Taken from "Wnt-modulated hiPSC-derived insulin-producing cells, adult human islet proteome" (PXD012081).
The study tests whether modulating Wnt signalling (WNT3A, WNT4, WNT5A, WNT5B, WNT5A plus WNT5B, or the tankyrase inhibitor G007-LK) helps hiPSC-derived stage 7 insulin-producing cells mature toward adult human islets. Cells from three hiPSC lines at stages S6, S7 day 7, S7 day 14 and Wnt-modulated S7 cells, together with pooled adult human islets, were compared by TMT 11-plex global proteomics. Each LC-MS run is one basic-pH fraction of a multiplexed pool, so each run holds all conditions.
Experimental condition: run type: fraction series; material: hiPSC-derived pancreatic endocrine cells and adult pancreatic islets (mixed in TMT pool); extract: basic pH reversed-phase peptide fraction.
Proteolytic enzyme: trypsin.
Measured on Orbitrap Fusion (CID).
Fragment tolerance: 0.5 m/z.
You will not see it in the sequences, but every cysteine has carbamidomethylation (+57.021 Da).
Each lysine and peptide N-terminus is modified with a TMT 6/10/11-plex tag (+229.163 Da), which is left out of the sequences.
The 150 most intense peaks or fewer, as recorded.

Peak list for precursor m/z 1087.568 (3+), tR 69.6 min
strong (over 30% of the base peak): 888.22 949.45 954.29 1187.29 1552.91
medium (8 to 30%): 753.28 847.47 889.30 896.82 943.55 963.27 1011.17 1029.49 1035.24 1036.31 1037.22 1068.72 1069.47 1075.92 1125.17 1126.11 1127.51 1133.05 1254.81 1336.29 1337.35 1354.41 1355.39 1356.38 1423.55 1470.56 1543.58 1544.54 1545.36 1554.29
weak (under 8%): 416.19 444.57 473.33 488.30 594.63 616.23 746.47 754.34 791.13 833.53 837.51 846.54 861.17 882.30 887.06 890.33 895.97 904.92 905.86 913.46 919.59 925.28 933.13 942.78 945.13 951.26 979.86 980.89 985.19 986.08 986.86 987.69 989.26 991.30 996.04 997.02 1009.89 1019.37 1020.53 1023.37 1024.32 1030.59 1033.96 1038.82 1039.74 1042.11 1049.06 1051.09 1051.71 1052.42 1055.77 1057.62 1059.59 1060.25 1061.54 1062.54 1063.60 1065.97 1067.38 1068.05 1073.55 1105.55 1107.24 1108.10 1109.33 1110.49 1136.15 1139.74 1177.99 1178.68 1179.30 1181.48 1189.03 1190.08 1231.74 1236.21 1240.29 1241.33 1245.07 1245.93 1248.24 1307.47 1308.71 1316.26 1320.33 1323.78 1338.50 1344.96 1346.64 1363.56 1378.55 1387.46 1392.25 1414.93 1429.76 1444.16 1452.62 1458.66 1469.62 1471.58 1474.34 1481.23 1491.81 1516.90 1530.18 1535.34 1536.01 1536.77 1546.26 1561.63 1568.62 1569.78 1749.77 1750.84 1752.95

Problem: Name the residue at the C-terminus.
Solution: R = arginine.

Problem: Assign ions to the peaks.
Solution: b10^2 (954.29) | y17^2 (1187.29) | y19^3 (949.45) | b4 (888.22) | y11 isotope (1355.39) | y11 (1354.41) | y9 (1125.17) | y19^2 (1423.55) | b12^2 (1068.72) | b15^2 (1254.81) | y9 isotope (1126.11) | b4 isotope (889.30) | y6 (753.28) | y14^2 (963.27) | b20^3 (1029.49) | b20^2 (1543.58) | b9^2 (896.82) | b11^2 (1011.17) | b13^2 (1133.05) | y13 isotope (1569.78) | y6 isotope (754.34) | y13 (1568.62) | y10 (1240.29) | y7 (882.30) | y5 (616.23) | y10 isotope (1241.33)

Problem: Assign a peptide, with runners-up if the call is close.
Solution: ADKDYHFKVDNDENEHQLSLR
Reliability: very high, 99%
Other possibilities: none in contention

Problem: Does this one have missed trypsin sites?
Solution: Yes, 2: after K3 and K8.

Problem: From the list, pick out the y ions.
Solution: y5, y6, y7, y9, y10, y11, y13, y14, y17 and y19.

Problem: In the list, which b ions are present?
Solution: b4, b9, b10, b11, b12, b13, b15 and b20.